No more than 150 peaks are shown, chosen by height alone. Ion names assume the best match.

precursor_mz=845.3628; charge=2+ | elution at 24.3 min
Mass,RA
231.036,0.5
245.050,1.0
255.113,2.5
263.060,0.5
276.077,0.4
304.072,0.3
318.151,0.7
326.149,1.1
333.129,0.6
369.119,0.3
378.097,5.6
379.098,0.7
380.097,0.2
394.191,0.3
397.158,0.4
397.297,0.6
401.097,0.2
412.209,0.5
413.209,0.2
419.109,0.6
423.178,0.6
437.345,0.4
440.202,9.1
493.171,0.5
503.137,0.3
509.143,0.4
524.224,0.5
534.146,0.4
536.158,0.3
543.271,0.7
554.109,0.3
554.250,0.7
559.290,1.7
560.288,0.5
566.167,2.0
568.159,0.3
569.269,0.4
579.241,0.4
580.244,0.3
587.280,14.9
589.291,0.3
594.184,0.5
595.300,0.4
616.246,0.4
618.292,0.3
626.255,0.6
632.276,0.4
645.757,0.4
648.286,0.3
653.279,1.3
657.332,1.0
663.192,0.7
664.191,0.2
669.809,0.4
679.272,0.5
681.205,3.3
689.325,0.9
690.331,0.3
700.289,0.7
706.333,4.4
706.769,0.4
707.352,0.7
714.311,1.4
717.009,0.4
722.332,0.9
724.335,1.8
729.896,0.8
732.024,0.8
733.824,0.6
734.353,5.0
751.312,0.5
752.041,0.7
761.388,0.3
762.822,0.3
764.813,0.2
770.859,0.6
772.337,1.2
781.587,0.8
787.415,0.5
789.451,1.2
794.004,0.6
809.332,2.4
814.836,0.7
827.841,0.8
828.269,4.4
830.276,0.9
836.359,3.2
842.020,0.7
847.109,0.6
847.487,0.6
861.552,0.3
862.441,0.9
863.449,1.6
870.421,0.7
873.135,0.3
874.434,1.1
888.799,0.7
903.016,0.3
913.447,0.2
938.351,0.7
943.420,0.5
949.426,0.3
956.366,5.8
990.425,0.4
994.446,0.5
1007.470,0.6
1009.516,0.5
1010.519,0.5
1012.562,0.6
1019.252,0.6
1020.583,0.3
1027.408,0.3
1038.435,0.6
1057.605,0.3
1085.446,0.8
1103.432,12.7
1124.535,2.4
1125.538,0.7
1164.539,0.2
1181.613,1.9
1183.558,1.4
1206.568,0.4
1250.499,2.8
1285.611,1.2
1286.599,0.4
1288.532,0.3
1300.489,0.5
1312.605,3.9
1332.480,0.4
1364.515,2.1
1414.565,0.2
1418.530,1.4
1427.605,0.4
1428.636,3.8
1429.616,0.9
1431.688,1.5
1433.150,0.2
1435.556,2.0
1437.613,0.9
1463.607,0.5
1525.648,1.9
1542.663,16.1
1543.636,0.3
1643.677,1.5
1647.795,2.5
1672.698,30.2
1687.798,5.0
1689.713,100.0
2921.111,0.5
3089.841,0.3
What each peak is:
509.143: y4
566.167: y5 +G
681.205: y6 +D
828.269: y7 +F
956.366: y8 +K
1103.432: y9 +F
1250.499: y10 +F
1364.515: y11 +N
1435.556: y12 +A
587.280: b5
734.353: b6 +F
862.441: b7 +K
1009.516: b8 +F
1124.535: b9 +D
1312.605: b11 +GM
1427.605: b12 +D
714.311: b12^2+
1542.663: b13 +D
663.192: y6-H2O
938.351: y8-H2O
1418.530: y12-NH3
423.178: b4-NH3
569.269: b5-H2O
554.250: b9-NH3^2+
1164.539: b10-NH3
648.286: b11-NH3^2+
1525.648: b13-NH3
762.822: b13-H2O^2+
559.290: a5
836.359: precursor-H2O^2+
1689.713: precursor
560.288: a5 isotope
664.191: y6-H2O isotope
1010.519: b8 isotope
1125.538: b9 isotope
Assignment: [+26.0157]-IDANFFKFDGMDDE
Conf.: fairly confident, 85%
Next best: none
Monoisotopic mass: 1688.7028 Da
Bonds covered: 12 of 13
Protein match: Zinc finger CCCH domain-containing protein 15 homolog (F27D4.4, Q93618)
Measured neutral mass: 1688.711 Da
Order taken from the database: I1-D2

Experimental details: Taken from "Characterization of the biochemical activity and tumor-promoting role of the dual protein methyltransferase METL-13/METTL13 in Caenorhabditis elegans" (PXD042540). Sample source (organism): Caenorhabditis elegans. Protein cleavage by Glu-C.